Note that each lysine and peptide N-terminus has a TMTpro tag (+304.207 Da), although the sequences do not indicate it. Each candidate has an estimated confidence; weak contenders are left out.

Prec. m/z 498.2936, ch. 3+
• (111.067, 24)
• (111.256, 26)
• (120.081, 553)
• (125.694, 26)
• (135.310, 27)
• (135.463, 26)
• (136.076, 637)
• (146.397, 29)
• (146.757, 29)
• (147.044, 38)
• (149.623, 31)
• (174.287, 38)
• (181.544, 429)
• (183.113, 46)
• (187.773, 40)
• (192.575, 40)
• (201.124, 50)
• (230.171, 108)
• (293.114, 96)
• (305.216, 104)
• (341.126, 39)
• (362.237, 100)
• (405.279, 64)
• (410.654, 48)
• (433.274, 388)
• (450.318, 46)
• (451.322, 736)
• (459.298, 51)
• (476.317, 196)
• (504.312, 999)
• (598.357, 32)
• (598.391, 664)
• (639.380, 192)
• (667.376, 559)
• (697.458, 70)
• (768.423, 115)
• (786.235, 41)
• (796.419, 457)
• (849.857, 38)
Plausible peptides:
1. GAAYEVFK, probability 99%
Modifications: only the fixed ones
Calculated mass: 1491.8583 Da
Share of listed intensity explained: 82%
Cleavages seen: 7 of 7
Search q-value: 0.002
Neutral mass: 1491.859 Da
Peak labels: [(504.312, "b3"), (451.322, "y1"), (598.391, "y2"), (136.076, "Imm-Y"), (667.376, "b4"), (120.081, "Imm-F"), (796.419, "b5"), (433.274, "b2"), (476.317, "a3"), (639.380, "a4"), (768.423, "a5"), (305.216, "tag ion"), (362.237, "b1"), (293.114, "internal-YE"), (697.458, "y3"), (405.279, "a2")]

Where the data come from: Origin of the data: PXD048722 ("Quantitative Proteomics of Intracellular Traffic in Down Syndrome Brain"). Species: Mus musculus. Recorded for this sample: strain: Ts65Dn x B6C3F1 offspring; material: cerebral cortex synaptic fraction; extract: Triton-insoluble synaptic fraction. Digestion was done with trypsin. The mass spectrometer was Orbitrap Fusion.